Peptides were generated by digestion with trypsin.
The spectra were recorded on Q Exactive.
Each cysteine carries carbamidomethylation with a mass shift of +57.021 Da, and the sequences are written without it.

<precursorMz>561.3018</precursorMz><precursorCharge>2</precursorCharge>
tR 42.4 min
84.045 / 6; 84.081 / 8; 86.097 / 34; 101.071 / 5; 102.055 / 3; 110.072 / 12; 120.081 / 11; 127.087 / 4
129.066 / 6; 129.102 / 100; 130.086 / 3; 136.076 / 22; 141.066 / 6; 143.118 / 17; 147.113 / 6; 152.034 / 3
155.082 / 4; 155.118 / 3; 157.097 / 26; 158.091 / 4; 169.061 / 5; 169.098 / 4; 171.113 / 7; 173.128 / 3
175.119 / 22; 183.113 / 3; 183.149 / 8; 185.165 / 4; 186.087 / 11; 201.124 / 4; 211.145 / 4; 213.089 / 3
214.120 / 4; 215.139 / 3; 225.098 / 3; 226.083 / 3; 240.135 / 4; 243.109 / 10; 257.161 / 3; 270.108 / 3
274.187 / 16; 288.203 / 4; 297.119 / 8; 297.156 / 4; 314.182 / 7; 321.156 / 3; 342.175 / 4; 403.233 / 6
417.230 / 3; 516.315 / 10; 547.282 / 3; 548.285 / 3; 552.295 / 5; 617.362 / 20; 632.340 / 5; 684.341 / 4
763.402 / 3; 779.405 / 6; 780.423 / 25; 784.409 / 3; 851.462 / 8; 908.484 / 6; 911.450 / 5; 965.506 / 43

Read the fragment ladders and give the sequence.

The neutral mass is 1120.589 Da for the 2+ precursor at m/z 561.3018.

y series, read from the C-terminus, starting from water plus a proton (19.018):
y1 175.119: +156.101 = R
y2 274.187: +99.068 = V
y3 403.233: +129.046 = E
y4 516.315: +113.082 = L/I
y5 617.362: +101.047 = T
y6 780.423: +163.061 = Y
y7 851.462: +71.039 = A
y8 908.484: +57.022 = G
y9 965.506: +57.022 = G
From the last y ion to the intact peptide (MH+): 156.09 = a gap (could be R, or G + V, in either order)

b series read N-terminus first; origin at a proton (1.007):
b 157.097: +156.090 = a gap (could be R, or G + V, in either order)
b 214.120: +57.023 = G
b 342.175: +128.055 = a gap (could be Q, or A + G, in either order)

That gives [gap 156.090]GGAYTLEVR; these steps do not settle the rest. I and L are not distinguished.

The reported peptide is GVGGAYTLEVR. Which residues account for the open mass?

GV weighs 156.090, for the gap of 156.090.
Calculated mass 1120.588 Da; observed 1120.589 Da.

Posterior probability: 99%
Explained peaks: 84.045 [immonium E-H2O], 86.097 [immonium L/I], 101.071 [internal GA-CO], 102.055 [immonium E], 129.066 [internal GA], 129.102 [a2+], 136.076 [immonium Y], 157.097 [b2+], 158.091 [y1-NH3+], 175.119 [y1+], 186.087 [internal GGA], 214.120 [b3+], 215.139 [internal TL], 257.161 [y2-NH3+], 274.187 [y2+], 314.182 [a5+], 342.175 [b5+], 403.233 [y3+], 417.230 [y7-H2O++], 516.315 [y4+], 552.295 [prec-H2O++], 617.362 [y5+], 763.402 [y6-NH3+], 780.423 [y6+], 851.462 [y7+], 908.484 [y8+], 965.506 [y9+]